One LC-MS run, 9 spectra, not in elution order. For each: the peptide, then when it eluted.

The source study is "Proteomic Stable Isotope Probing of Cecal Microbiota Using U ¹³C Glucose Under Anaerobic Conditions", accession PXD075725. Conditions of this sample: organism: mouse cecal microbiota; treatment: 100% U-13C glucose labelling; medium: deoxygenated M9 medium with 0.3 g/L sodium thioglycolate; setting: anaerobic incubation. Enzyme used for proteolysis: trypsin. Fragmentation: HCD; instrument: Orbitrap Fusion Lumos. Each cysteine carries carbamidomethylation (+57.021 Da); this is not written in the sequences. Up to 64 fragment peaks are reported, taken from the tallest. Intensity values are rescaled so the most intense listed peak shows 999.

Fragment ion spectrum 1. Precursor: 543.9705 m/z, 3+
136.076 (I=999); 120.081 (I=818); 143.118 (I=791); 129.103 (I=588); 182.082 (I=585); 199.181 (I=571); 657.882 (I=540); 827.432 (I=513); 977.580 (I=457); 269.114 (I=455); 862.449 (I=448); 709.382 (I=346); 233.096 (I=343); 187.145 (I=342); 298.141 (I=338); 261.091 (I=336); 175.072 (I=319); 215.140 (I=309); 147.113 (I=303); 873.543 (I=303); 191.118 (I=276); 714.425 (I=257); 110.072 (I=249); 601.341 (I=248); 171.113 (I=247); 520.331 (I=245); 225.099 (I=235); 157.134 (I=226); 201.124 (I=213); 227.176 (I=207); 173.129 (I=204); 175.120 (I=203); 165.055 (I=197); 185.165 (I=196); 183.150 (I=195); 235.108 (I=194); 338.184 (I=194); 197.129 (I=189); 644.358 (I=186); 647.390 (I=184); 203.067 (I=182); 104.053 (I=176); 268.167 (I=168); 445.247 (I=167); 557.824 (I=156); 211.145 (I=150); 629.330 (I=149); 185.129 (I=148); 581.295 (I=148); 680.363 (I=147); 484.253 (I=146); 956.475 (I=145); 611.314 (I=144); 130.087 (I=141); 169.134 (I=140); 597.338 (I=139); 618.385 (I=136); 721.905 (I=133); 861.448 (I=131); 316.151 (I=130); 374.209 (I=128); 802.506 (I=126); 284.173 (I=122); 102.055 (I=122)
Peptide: DSILSHPVAIIAEHK [almost certain, 99%]
Marked peaks:
102.055 imm(E)
110.072 imm(H)
129.103 y1-H2O+
130.087 y1-NH3+
147.113 y1+
175.072 a2+
203.067 b2+
268.167 internal PVA
284.173 y2+
298.141 b3-H2O+
316.151 b3+
338.184 internal LSH
484.253 y4+
557.824 y10++
597.338 y5+
601.341 y11++
657.882 y12++
714.425 y13++
977.580 y9+
RT: 43.6 min

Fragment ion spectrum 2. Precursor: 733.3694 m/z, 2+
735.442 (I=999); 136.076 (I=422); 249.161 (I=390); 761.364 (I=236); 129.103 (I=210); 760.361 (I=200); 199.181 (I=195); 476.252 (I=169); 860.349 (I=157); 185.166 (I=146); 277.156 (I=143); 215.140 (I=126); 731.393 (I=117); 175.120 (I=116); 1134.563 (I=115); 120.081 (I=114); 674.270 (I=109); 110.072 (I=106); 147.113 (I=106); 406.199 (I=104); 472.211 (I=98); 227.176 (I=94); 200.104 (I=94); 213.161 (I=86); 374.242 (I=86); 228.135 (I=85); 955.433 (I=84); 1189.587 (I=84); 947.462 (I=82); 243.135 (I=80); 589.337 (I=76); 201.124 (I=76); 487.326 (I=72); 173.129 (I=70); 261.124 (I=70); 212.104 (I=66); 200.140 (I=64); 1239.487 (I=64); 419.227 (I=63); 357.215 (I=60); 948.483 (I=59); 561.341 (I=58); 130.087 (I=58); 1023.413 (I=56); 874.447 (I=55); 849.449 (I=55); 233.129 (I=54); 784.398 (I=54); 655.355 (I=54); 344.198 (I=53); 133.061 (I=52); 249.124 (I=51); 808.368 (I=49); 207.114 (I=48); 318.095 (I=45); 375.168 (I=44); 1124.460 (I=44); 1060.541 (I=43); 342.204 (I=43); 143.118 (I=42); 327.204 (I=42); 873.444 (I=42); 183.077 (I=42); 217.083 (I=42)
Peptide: YIELYEHVTGNK [almost certain, 99%]
Marked peaks:
110.072 imm(H)
129.103 y1-H2O+
130.087 y1-NH3+
136.076 imm(Y)
147.113 y1+
249.161 a2+
277.156 b2+
406.199 b3+
419.227 y4+
655.355 y6+
784.398 y7+
947.462 y8+
1060.541 y9+
1189.587 y10+
Further peaks fit a co-eluting peptide: ILDTYWSDHCR [z=2] - y1+ 175.120, b2+ 227.176, b3+ 342.204, y3+ 472.211, y5+ 674.270, y6+ 860.349, y7+ 1023.413, y8+ 1124.460, y9+ 1239.487
RT: 30.6 min

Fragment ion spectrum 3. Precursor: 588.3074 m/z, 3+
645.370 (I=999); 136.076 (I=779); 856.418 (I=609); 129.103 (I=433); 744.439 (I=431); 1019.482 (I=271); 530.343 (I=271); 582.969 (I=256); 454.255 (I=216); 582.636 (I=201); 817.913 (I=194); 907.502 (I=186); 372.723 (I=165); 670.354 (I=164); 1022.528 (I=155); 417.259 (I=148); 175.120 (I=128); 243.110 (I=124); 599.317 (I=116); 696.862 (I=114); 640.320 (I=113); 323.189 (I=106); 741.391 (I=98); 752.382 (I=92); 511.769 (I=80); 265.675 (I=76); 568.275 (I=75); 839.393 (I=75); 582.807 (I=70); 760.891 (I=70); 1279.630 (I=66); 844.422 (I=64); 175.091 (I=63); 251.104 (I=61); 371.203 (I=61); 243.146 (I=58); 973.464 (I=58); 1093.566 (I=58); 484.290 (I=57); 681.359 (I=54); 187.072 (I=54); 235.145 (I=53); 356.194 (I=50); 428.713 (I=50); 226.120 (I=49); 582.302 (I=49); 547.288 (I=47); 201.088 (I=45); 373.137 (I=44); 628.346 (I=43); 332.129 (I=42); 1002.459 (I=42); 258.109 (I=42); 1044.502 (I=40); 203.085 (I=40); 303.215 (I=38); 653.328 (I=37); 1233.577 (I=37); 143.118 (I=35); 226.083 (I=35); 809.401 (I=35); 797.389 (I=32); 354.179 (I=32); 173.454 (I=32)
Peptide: KNQIDAADYVDLNKR [almost certain, 99%]
Marked peaks:
136.076 imm(Y)
175.120 y1+
187.072 internal DA
226.120 b2-NH3+
243.110 internal NQ
243.146 b2+
258.109 internal DAA
265.675 y4++
303.215 y2+
323.189 y5++
354.179 b3-NH3+
356.194 internal NQI
371.203 b3+
372.723 y6++
373.137 internal DAAD
417.259 y3+
428.713 b8++
454.255 y7++
484.290 b4+
511.769 y8++
530.343 y4+
547.288 y9++
582.302 prec-H2O+++
582.636 prec-NH3+++
582.807 y10++
582.969 prec-NH3+++ 13C
599.317 b5+
628.346 y5-NH3+
640.320 y11++
645.370 y5+
653.328 b6-NH3+
670.354 b6+
696.862 y12++
741.391 b7+
744.439 y6+
752.382 y13-NH3++
760.891 y13++
809.401 y14-NH3++
817.913 y14++
839.393 b8-NH3+
856.418 b8+
907.502 y7+
1002.459 b9-NH3+
1019.482 b9+
1022.528 y8+
1093.566 y9+
1233.577 b11+
1279.630 y11+
Further peaks fit a co-eluting peptide: MAEYIYTER [z=2] - b2+ 203.085, b3+ 332.129, y4+ 568.275, y5+ 681.359, y6+ 844.422, y7+ 973.464, y8+ 1044.502
RT: 25.7 min

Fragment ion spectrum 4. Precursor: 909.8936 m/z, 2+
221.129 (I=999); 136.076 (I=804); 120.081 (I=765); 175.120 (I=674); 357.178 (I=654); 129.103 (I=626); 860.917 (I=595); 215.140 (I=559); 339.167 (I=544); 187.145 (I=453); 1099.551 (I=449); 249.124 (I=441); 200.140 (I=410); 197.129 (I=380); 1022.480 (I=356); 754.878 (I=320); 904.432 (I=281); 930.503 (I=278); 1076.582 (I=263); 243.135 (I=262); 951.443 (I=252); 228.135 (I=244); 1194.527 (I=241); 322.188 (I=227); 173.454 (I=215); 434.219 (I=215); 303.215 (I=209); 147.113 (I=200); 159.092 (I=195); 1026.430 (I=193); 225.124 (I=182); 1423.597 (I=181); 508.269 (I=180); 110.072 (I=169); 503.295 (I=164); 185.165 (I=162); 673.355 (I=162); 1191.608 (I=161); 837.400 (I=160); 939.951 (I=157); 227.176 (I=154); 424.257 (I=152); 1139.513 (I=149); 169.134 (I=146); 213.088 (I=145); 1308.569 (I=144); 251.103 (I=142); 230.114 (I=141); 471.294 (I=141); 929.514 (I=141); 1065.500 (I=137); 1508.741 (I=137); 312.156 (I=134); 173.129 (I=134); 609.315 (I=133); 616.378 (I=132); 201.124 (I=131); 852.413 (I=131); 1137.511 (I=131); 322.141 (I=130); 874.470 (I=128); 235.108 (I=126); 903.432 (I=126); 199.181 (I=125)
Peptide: TFFDNGDANNNTWFR [almost certain, 99%]
Marked peaks:
120.081 imm(F)
159.092 imm(W)
175.120 y1+
221.129 a2+
249.124 b2+
322.188 y2+
508.269 y3+
609.315 y4+
837.400 y6+
951.443 y7+
1022.480 y8+
1137.511 y9+
1194.527 y10+
1308.569 y11+
1423.597 y12+
RT: 62.8 min

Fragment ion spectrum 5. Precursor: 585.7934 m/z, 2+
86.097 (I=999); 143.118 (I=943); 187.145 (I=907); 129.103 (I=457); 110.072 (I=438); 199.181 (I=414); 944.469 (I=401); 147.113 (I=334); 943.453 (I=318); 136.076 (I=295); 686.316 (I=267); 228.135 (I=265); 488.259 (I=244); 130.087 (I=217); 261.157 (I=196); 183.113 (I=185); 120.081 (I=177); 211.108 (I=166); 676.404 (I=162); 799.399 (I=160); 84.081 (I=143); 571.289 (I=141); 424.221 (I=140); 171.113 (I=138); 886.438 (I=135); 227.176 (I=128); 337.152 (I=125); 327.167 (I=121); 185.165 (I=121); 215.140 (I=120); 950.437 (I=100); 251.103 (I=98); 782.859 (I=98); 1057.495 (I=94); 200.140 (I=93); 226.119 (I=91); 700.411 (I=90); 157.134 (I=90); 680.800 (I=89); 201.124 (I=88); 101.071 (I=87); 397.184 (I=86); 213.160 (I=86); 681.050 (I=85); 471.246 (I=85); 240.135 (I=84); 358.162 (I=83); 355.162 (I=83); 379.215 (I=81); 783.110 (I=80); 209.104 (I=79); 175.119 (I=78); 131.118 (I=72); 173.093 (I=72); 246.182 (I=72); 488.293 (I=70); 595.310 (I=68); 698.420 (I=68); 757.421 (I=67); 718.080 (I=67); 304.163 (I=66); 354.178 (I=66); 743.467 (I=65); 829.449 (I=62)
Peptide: LNGSIDFYNK [almost certain, 99%]
Marked peaks:
84.081 imm(K-NH3)
86.097 imm(L/I)
120.081 imm(F)
129.103 y1-H2O+
130.087 y1-NH3+
136.076 imm(Y)
147.113 y1+
200.140 a2+
211.108 b2-NH3+
228.135 b2+
261.157 y2+
354.178 b4-H2O+
355.162 b4-NH3+
424.221 y3+
571.289 y4+
686.316 y5+
799.399 y6+
886.438 y7+
943.453 y8+
1057.495 y9+
RT: 31.8 min

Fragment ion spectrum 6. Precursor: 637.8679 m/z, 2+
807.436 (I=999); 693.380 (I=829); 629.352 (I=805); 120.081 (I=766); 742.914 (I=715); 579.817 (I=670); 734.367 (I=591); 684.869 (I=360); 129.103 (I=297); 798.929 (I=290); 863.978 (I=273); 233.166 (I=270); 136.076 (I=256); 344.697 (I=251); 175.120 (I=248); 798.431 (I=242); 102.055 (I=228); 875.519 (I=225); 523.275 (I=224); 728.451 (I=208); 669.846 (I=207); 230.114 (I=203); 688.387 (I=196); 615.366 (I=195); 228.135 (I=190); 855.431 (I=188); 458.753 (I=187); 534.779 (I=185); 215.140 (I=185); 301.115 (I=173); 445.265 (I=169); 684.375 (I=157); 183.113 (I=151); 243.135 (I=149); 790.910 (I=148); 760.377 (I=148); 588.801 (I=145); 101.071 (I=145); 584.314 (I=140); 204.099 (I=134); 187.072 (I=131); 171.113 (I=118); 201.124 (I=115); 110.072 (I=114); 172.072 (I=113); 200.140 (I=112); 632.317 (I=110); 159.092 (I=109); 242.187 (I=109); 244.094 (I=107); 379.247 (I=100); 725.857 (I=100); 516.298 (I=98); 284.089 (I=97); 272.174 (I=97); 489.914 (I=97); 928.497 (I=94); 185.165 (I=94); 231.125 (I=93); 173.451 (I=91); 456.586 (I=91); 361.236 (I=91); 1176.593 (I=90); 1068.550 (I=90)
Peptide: VATQFIVMLPR [almost certain, 99%]
Marked peaks:
101.071 imm(Q)
120.081 imm(F)
171.113 b2+
175.120 y1+
272.174 y2+
516.298 y4+
579.817 y10-NH3++
615.366 y5+
629.352 prec-NH3++
728.451 y6+
875.519 y7+
RT: 61.5 min

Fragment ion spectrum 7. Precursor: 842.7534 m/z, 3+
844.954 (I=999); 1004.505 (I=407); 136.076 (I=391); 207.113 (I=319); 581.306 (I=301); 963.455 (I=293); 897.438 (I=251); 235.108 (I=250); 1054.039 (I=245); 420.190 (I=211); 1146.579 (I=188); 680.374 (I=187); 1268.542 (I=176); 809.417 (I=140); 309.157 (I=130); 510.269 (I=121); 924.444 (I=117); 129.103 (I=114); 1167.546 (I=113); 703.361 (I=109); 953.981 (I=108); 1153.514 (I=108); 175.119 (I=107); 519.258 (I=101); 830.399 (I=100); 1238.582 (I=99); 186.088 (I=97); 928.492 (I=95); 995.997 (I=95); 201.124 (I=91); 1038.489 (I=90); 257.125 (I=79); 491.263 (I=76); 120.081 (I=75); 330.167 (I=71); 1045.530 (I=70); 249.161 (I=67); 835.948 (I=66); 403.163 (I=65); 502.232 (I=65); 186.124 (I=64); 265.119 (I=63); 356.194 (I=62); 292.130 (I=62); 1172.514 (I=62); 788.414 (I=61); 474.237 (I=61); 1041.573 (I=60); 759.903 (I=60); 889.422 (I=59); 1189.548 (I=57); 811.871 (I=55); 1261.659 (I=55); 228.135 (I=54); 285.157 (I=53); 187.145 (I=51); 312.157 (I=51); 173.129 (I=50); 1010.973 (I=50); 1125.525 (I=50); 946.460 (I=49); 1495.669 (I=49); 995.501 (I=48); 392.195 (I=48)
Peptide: YAGQVTIGKLNIDDNDEVASTFR [almost certain, 99%]
Marked peaks:
120.081 imm(F)
136.076 imm(Y)
173.129 internal VT-CO
175.119 y1+
186.088 internal GQ
186.124 internal GK
201.124 internal VT
207.113 a2+
228.135 internal QV
235.108 b2+
257.125 internal AGQ
285.157 internal GQV
292.130 b3+
356.194 internal AGQV
392.195 a4+
403.163 b4-NH3+
420.190 b4+
491.263 a5+
502.232 b5-NH3+
510.269 y4+
519.258 b5+
581.306 y5+
680.374 y6+
809.417 y7+
897.438 y16++
924.444 y8+
953.981 y17++
995.501 y18-H2O++
995.997 y18-NH3++
1004.505 y18++
1038.489 y9+
1045.530 y19-NH3++
1054.039 y19++
1146.579 y21++
1153.514 y10+
1268.542 y11+
1495.669 y13+
RT: 57.9 min

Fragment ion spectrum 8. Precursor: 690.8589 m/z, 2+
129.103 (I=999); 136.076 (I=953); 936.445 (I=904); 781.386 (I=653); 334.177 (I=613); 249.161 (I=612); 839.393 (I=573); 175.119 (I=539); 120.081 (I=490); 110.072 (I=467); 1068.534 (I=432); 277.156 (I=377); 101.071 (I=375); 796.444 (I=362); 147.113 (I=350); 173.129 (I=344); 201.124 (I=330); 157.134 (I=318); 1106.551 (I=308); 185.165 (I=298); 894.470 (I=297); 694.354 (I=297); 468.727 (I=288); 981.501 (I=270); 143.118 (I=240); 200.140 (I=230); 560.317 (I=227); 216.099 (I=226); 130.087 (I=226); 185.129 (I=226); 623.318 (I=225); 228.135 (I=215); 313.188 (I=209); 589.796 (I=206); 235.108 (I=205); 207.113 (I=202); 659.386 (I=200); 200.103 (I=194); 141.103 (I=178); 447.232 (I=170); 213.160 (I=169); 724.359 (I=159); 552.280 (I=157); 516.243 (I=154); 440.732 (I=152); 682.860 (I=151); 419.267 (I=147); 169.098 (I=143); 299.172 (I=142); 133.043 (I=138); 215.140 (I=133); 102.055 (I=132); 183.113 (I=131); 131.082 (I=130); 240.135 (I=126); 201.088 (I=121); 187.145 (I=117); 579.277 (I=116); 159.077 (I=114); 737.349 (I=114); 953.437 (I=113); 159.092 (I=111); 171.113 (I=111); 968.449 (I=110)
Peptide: LAQSSLSAATFER [almost certain, 99%]
Marked peaks:
101.071 imm(Q)
102.055 imm(E)
120.081 imm(F)
157.134 a2+
175.119 y1+
185.129 b2+
313.188 b3+
552.280 y4+
589.796 y11-H2O++
623.318 y5+
694.354 y6+
781.386 y7+
894.470 y8+
981.501 y9+
1068.534 y10+
RT: 33.4 min

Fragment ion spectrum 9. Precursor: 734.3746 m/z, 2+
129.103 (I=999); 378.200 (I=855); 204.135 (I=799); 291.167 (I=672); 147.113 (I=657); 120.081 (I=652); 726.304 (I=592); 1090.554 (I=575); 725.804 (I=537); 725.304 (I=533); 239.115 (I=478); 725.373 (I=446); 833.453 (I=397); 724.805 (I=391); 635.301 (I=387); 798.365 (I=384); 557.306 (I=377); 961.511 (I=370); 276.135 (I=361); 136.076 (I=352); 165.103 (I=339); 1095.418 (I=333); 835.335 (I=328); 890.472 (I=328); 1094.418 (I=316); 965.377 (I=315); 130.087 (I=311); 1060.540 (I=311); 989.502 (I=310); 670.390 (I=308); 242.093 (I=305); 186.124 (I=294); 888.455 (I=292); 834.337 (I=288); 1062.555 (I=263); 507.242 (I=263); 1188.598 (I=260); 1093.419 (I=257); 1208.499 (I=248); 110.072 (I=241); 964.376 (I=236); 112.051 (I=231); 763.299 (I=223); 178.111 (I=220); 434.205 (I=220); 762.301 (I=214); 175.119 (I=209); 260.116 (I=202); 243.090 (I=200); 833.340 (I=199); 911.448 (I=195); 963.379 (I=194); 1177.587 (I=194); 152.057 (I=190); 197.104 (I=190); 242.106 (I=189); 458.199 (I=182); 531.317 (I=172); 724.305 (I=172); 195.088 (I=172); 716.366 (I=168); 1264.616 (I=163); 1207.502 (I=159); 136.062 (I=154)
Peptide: GRITEIYGAESSGK [almost certain, 99%]
Marked peaks:
129.103 y1-H2O+
130.087 y1-NH3+
136.076 imm(Y)
147.113 y1+
186.124 y2-H2O+
197.104 b2-NH3+
204.135 y2+
291.167 y3+
378.200 y4+
507.242 y5+
557.306 b5+
635.301 y7+
670.390 b6+
725.373 prec-H2O++
798.365 y8+
833.453 b7+
890.472 b8+
911.448 y9+
961.511 b9+
1062.555 a10+
1090.554 b10+
1177.587 b11+
1264.616 b12+
RT: 16.6 min